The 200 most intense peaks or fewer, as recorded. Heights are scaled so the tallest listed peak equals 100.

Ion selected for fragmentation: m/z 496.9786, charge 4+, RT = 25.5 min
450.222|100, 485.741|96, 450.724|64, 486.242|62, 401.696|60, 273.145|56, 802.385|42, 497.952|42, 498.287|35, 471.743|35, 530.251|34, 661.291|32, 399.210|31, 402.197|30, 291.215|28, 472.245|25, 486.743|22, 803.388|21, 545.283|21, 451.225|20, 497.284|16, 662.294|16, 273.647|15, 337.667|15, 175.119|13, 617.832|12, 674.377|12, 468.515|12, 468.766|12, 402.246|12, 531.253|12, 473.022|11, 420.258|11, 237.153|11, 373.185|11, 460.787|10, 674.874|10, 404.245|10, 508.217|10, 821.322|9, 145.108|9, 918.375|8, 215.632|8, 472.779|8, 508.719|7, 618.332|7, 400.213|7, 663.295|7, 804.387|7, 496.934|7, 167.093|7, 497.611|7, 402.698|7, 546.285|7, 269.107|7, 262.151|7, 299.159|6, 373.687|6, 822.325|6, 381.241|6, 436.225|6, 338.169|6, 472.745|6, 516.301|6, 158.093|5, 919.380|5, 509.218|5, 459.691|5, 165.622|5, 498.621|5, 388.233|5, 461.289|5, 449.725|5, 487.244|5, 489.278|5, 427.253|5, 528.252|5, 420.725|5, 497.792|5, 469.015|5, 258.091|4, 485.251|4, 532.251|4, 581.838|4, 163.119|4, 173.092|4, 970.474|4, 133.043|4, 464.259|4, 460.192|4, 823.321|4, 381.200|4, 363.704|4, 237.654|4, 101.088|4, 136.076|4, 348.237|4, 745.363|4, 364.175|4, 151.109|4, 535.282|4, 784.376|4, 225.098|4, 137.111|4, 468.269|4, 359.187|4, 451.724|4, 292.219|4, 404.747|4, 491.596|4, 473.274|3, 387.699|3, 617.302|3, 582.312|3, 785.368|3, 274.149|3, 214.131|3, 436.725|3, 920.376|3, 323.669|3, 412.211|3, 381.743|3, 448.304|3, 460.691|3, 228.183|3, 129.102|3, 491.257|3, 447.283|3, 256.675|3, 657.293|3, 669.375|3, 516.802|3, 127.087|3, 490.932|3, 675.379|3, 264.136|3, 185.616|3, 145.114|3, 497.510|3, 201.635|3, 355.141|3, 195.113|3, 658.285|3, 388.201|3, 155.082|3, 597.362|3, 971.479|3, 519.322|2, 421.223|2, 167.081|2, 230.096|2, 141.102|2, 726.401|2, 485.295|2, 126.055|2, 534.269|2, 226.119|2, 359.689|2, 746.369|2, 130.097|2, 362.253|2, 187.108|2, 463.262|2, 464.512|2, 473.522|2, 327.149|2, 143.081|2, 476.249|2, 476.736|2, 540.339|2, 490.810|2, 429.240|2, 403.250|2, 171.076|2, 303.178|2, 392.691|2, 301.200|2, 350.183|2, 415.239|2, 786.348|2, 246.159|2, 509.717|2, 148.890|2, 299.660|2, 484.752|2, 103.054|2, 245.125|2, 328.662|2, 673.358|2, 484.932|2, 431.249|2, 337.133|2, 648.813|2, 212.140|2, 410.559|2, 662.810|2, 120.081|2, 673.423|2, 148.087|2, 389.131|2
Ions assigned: {"175.119": "y1 +R", "262.151": "y2 +S", "399.210": "y3 +H", "530.251": "y4 +M", "661.291": "y5 +M", "821.322": "y6 +C(cam)", "918.375": "y7 +P", "459.691": "y7++", "508.217": "y8++ +P", "215.632": "b2++ +(itraq4)-ER", "545.283": "b3 +D", "273.145": "b3++", "337.667": "b4++ +E", "745.363": "b5 +A", "373.185": "b5++", "802.385": "b6 +G", "401.696": "b6++", "450.222": "b7++ +P", "970.474": "b8 +A", "485.741": "b8++", "534.269": "b9++ +P", "662.810": "b11++ +PC(cam)", "158.093": "y1-NH3", "245.125": "y2-NH3", "381.200": "y3-H2O", "528.252": "b3-NH3", "264.136": "b3-H2O++", "657.293": "b4-NH3", "328.662": "b4-H2O++", "364.175": "b5-H2O++", "784.376": "b6-H2O", "785.368": "b6-NH3", "392.691": "b6-H2O++", "476.736": "b8-H2O++", "246.159": "a1", "127.087": "int. GP-CO", "155.082": "int. GP", "195.113": "int. PP", "225.098": "int. HS", "226.119": "int. AGP", "230.096": "int. PC(cam)-CO", "258.091": "int. PC(cam)", "269.107": "int. MH", "389.131": "int. PC(cam)M", "133.043": "C(cam) immonium", "145.108": "intact tag", "273.647": "b3++ isotope", "274.149": "b3++ 2nd isotope", "338.169": "b4++ isotope", "373.687": "b5++ isotope", "400.213": "y3 isotope", "402.197": "b6++ isotope", "402.698": "b6++ 2nd isotope", "450.724": "b7++ isotope", "451.225": "b7++ 2nd isotope", "451.724": "b7++ 3rd isotope", "460.192": "y7++ isotope", "460.691": "y7++ 2nd isotope", "486.242": "b8++ isotope", "486.743": "b8++ 2nd isotope", "487.244": "b8++ 3rd isotope", "508.719": "y8++ isotope", "509.218": "y8++ 2nd isotope", "509.717": "y8++ 3rd isotope", "531.253": "y4 isotope", "532.251": "y4 2nd isotope", "546.285": "b3 isotope", "662.294": "y5 isotope", "663.295": "y5 2nd isotope", "746.369": "b5 isotope", "803.388": "b6 isotope", "804.387": "b6 2nd isotope", "822.325": "y6 isotope", "823.321": "y6 2nd isotope", "919.380": "y7 isotope", "920.376": "y7 2nd isotope", "971.479": "b8 isotope"}
Putative IDs:
1) (itraq4)-ERDEAGPAPPC(cam)MMHSR - 0.98
PTMs: an iTRAQ 4-plex tag on the N-terminus and carbamidomethylation on C11
Molecular formula: C77[13C]3H129N26[15N]O26S3
Error: +0.9 ppm
Intensity explained: 61%
Bonds covered: 14 of 15

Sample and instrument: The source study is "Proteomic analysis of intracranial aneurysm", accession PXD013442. This sample is of Homo sapiens origin. Sample conditions: material: brain vessel tissue; groups in itraq mix: control and three intracranial aneurysm subgroups (pooled). Proteolysis was carried out with trypsin. Mass spectrometer: LTQ Orbitrap. Fragmentation method: HCD.